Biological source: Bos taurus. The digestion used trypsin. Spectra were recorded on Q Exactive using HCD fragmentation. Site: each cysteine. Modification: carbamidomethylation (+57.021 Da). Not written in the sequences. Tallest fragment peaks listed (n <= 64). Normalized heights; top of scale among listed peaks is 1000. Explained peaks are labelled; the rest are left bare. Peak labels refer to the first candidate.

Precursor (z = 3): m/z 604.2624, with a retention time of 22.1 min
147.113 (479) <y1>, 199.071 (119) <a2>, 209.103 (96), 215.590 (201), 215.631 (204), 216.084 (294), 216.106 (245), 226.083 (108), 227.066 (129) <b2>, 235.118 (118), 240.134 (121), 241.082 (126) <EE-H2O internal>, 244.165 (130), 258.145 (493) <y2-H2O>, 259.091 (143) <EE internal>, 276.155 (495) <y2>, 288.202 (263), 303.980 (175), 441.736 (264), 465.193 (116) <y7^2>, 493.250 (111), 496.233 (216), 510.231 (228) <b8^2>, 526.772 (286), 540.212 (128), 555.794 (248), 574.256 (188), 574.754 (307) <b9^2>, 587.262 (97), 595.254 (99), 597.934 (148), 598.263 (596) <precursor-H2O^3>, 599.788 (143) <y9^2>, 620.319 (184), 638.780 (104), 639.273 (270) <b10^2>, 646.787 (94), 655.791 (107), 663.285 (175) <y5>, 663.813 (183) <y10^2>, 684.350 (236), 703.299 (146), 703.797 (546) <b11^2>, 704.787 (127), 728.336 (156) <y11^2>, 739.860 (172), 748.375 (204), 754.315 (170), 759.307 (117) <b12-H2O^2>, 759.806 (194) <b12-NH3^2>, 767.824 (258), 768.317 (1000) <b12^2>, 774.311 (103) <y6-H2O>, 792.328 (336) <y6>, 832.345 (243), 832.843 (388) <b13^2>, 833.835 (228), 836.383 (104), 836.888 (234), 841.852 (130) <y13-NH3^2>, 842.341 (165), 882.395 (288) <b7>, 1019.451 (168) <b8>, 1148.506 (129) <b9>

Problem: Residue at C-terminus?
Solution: Lysine (K)

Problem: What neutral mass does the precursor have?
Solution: By the relation M = (m/z − 1.00728) × 3, M is 1809.765 Da.

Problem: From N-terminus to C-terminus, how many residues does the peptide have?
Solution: 14 amino acid residues.

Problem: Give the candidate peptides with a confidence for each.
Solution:
1. (pyro)-QDEEQRLHEEEEEK (0.99)

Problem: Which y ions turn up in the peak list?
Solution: y1, y2, y5, y6, y7, y9, y10 and y11.

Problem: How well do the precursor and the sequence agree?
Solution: The deviation from the calculated m/z of 604.2624 is 0.0 ppm.